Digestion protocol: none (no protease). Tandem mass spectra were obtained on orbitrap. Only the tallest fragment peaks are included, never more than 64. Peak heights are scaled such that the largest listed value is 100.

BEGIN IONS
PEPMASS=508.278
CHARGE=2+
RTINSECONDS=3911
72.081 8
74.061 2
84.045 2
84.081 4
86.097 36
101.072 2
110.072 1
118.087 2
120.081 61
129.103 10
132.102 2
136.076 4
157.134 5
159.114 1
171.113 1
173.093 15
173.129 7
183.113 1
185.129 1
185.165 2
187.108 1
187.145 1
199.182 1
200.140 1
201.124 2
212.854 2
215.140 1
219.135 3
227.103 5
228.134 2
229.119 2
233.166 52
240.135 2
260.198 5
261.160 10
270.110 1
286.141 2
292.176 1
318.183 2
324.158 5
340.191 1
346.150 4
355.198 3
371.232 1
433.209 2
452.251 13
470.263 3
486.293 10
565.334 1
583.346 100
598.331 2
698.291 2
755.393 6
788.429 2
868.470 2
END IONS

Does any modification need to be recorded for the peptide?
Modifications to report: none.

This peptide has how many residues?
Residue count: 9.

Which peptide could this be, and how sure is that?
FLGDPPEKL - high, 99%

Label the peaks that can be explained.
84.05 [Imm-E-H2O] | 84.08 [Imm-K-NH3] | 86.10 [Imm-L/I] | 120.08 [Imm-F] | 132.10 [y1] | 171.11 [internal LG] | 227.10 [internal PE] | 233.17 [a2] | 260.20 [y2] | 261.16 [b2] | 270.11 [internal GDP] | 286.14 [internal LGD] | 292.18 [y5^2] | 318.18 [b3] | 324.16 [internal PPE] | 355.20 [internal PEK] | 371.23 [y3-H2O] | 433.21 [b4] | 452.25 [internal PPEK] | 486.29 [y4] | 565.33 [y5-H2O] | 583.35 [y5] | 755.39 [y7]

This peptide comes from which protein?
Brevican core protein (BCAN, Q96GW7), residues 260 to 268.